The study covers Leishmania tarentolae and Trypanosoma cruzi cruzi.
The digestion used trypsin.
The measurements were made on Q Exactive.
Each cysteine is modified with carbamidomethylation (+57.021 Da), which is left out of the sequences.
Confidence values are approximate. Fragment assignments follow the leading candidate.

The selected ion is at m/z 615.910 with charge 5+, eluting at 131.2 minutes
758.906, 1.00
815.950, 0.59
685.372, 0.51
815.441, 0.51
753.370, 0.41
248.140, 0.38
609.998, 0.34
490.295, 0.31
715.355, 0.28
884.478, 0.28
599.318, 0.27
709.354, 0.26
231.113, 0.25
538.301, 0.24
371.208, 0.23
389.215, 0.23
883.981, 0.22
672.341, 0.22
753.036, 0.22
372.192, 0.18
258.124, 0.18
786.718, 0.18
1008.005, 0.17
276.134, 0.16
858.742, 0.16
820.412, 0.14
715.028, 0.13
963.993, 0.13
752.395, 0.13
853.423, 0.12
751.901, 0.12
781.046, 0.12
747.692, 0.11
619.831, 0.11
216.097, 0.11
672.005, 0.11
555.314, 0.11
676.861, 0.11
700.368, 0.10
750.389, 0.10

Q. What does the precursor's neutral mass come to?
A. 3074.514 Da [(m/z − 1.00728) × 5].

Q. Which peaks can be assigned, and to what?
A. 490.295 -> y8 2+, 685.372 -> y12 2+, 758.906 -> y13 2+, 815.441 -> y14 2+, 883.981 -> y15 2+, 963.993 -> y16 2+, 672.005 -> y17 3+, 715.028 -> y18 3+, 753.036 -> y19 3+, 786.718 -> y20 3+, 820.412 -> y21 3+, 858.742 -> y22 3+, 276.134 -> b2, 389.215 -> b3, 619.831 -> y10-NH3 2+, 676.861 -> y12-NH3 2+, 750.389 -> y13-NH3 2+, 258.124 -> b2-H2O, 371.208 -> b3-H2O, 372.192 -> b3-NH3, 599.318 -> b5-H2O, 700.368 -> b6-H2O, 248.140 -> a2, 216.097 -> internal-TN, 672.341 -> y17 3+ iso1, 753.370 -> y19 3+ iso1, 815.950 -> y14 2+ iso1, 884.478 -> y15 2+ iso1

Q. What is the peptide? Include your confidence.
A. QFILDTTNESCHLFGGFEHGDRLLIR
Confidence: 99%

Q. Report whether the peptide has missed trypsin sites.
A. 1; cleavage was missed after R22.

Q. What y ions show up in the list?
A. y8, y12, y13, y14, y15, y16, y17, y18, y19, y20, y21 and y22.

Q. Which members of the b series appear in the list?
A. b2 and b3.

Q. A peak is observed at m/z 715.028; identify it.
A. Assignment for m/z 715.028: y18 3+, i.e. the last 18 residues (ESCHLFGGFEHGDRLLIR), charge 3+.